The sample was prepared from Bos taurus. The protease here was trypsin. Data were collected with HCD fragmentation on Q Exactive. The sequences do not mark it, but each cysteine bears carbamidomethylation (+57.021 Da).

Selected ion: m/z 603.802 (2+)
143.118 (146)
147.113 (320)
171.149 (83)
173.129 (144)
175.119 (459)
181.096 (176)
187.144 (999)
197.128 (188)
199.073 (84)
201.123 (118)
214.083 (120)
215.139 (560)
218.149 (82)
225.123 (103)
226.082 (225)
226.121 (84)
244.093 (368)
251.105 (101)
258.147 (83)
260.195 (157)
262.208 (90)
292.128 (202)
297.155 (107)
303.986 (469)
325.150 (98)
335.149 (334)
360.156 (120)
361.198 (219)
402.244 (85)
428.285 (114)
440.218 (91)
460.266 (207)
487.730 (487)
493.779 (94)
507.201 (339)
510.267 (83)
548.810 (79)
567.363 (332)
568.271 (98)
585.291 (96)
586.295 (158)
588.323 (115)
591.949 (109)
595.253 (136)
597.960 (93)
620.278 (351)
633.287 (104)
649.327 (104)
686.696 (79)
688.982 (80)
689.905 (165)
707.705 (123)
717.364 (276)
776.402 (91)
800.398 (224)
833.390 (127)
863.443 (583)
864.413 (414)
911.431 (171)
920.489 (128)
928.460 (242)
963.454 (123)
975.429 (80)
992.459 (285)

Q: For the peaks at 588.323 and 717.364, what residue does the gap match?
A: The separation is 129.041, consistent with glutamate (E) at residue mass 129.043.

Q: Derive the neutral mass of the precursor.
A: Taking the proton mass 1.00728 off the m/z and then multiplying by 2 gives 1205.589 Da.

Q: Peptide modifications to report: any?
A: Yes, it has oxidation on M4.

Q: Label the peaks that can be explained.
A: 175.119 y(1) | 187.144 a(2) | 197.128 b(2)-H2O | 215.139 b(2) | 361.198 y(2) | 460.266 y(3) | 487.730 y(7)-H2O²⁺ | 588.323 y(4) | 717.364 y(5) | 800.398 y(6)-CH4SO | 928.460 y(7)-CH4SO | 975.429 y(7)-NH3 | 992.459 y(7)

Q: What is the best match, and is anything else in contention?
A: TLQM[+15.9949]EQVWR [99%]
Looks chimeric with: ELENVIGDCR/2 at m/z 602.79, with 335.149 y(2) | 507.201 y(4) | 585.291 b(5) | 620.278 y(5) | 833.390 y(7)